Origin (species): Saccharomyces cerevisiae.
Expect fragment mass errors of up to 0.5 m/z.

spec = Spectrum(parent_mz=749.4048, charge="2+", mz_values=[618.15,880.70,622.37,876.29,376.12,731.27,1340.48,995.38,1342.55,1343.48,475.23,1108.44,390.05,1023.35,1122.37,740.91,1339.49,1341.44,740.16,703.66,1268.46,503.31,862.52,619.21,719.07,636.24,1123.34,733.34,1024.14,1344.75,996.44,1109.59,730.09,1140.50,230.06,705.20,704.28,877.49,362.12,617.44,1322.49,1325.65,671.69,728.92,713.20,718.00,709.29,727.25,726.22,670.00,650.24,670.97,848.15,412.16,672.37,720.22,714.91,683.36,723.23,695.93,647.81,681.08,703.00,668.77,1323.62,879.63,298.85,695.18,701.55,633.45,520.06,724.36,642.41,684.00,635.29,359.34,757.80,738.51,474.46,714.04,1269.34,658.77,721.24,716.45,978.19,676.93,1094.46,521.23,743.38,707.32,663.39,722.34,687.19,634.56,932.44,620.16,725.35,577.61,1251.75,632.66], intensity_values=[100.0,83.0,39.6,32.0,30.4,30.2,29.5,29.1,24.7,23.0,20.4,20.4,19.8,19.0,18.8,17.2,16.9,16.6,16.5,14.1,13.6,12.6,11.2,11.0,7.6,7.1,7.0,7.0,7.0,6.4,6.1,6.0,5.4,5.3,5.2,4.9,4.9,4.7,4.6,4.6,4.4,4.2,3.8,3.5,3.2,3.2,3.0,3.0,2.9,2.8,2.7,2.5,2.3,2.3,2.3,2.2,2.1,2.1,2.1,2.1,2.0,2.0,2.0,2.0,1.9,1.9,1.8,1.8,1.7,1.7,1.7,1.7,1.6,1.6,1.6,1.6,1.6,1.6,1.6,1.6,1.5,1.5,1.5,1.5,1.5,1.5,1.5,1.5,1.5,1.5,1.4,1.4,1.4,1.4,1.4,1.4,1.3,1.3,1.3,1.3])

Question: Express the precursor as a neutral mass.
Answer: Applying (m/z − 1.00728) × 2 yields 1496.795 Da.

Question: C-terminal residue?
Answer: Lysine, written K.

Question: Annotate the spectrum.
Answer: 376.12: y1, 475.23: y2, 622.37: y3, 995.38: y6, 1108.44: y7, 390.05: b1, 503.31: b2, 618.15: b3, 876.29: b5, 1023.35: b6, 1122.37: b7, 733.34: y4-H2O, 362.12: a1, 740.16: prec-H2O^2+, 619.21: b3 13C, 877.49: b5 13C, 996.44: y6 13C, 1109.59: y7 13C, 1123.34: b7 13C

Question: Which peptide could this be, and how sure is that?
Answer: {"[TMT6plex]-C[Carbamidomethyl]IDEEFVK[TMT6plex]": 0.98}

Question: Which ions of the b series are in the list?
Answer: b1, b2, b3, b5, b6 and b7.

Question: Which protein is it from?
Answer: Transcription initiation factor IIE subunit beta (TFA2, P36145), residues 254 to 261.